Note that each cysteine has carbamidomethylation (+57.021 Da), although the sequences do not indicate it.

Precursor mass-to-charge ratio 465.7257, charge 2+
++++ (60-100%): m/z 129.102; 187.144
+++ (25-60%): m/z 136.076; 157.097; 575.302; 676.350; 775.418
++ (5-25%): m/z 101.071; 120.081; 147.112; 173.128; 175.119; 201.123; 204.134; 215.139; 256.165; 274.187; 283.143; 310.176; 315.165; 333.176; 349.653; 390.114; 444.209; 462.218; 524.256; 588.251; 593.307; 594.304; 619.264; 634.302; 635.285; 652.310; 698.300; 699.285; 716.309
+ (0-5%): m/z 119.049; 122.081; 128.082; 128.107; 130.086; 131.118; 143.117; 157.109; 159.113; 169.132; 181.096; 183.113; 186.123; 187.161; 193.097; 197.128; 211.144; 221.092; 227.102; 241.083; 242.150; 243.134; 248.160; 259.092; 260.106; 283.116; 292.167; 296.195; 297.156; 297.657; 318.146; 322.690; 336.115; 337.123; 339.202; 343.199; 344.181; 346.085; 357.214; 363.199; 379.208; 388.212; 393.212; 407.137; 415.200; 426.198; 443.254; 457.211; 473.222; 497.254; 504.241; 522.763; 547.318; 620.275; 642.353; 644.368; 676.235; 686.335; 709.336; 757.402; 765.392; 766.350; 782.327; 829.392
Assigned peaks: 187.144 [a2], 129.102 [y1-H2O], 136.076 [immonium Y], 716.309 [y5], 215.139 [b2], 699.285 [y5-NH3], 652.310 [y5-CH4SO], 101.071 [immonium Q], 588.251 [y4], 147.112 [y1], 310.176 [y2], 524.256 [y4-CH4SO], 457.211 [y3], 393.212 [y3-CH4SO], 130.086 [y1-NH3], 829.392 [y6], 415.200 [y6++], 765.392 [y6-CH4SO], 407.137 [int(QMM(ox))], 197.128 [b2-H2O], 343.199 [b3], 292.167 [y2-H2O]
Putative peptide: TLQMM(ox)YK (high, 98%)
Formula: C40H67N9O12S2; Theoretical neutral mass: 929.4351 Da; Intensity explained: 42%; Measured neutral mass: 929.437 Da

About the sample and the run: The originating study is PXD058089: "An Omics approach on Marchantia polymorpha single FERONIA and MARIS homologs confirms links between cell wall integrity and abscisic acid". Derived from Marchantia polymorpha. Conditions of this sample: run type: fraction series; material: thallus with rhizoids; pooled conditions: Tak-1, Tak-2, Mpfer-1, Mpmri-1; extract: strong cation exchange fractionation; fraction: SCX fraction 6. Digestion protease: trypsin. Which instrument and fragmentation? Q Exactive Plus and HCD.